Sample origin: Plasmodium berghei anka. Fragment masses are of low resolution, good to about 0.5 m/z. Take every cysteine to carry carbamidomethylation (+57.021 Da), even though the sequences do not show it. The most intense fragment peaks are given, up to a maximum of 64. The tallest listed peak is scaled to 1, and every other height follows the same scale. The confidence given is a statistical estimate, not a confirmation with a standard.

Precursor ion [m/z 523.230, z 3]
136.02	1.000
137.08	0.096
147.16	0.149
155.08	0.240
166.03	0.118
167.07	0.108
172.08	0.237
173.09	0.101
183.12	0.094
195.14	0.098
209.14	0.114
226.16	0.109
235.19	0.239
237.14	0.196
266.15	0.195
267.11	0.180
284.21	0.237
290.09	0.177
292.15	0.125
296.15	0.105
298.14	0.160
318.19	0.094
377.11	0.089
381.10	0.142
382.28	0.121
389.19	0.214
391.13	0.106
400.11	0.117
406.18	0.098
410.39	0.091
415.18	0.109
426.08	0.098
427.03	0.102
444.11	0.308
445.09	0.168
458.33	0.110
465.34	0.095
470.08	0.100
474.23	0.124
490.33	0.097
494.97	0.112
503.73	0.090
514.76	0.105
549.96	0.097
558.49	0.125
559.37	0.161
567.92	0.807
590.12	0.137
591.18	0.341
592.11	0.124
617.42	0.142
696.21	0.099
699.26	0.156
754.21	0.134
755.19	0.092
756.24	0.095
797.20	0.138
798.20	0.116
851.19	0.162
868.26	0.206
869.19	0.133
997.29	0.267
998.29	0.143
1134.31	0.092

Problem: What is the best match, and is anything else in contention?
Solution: GNYVHENYFCHK
Confidence in the match: 0.99

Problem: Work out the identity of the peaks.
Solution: 136.02 -> immonium Y | 567.92 -> y8^2 | 591.18 -> y4 | 444.11 -> y3 | 997.29 -> y7 | 172.08 -> b2 | 284.21 -> y2 | 868.26 -> y6 | 699.26 -> y10^2 | 147.16 -> y1 | 998.29 -> y7+i | 617.42 -> y9^2 | 754.21 -> y5 | 869.19 -> y6+i | 592.11 -> y4+i | 296.15 -> y4^2 | 756.24 -> y11^2 | 1134.31 -> y8